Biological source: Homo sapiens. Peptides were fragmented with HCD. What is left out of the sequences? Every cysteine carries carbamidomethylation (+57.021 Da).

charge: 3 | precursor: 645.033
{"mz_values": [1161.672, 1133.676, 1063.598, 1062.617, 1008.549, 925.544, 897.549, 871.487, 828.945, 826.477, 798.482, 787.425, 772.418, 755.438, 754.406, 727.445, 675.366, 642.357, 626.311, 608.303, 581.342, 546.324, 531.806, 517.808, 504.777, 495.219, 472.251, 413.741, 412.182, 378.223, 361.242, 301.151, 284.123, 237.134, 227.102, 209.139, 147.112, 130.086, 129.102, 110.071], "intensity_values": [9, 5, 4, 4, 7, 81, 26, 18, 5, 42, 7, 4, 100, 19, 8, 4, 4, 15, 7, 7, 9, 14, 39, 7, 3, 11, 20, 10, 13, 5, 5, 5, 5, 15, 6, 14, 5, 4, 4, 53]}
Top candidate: RISDLGLAVHVPEGQTIK, probability 99%
Molecular formula: C85H145N25O26; Theoretical neutral mass: 1932.0793 Da; Share of listed intensity explained: 93%; Cleavages seen: 11 of 17; Protein match: G protein-coupled receptor kinase 6 (GRK6, P43250); Measured neutral mass: 1932.077 Da; Order not fixed by the main ion series: R1-D4, L5-G6, G14-Q15, T16-I17
Peak labels: {"110.071": "imm. H", "129.102": "y1-H2O", "130.086": "y1-NH3", "147.112": "y1", "209.139": "int(VH-CO)", "227.102": "int(PE)", "237.134": "int(VH)", "284.123": "int(PEG)", "361.242": "y3", "378.223": "b7 2+", "412.182": "int(PEGQ)", "413.741": "b8 2+", "472.251": "b4", "504.777": "y9 2+", "531.806": "b10 2+", "546.324": "y5", "581.342": "b11 2+", "626.311": "int(PEGQTI)", "642.357": "b6", "675.366": "y6", "727.445": "a7", "754.406": "y7-H2O", "755.438": "b7", "772.418": "y7", "798.482": "a8", "826.477": "b8", "828.945": "b16-NH3 2+", "871.487": "y8", "897.549": "a9", "925.544": "b9", "1008.549": "y9", "1133.676": "a11", "1161.672": "b11"}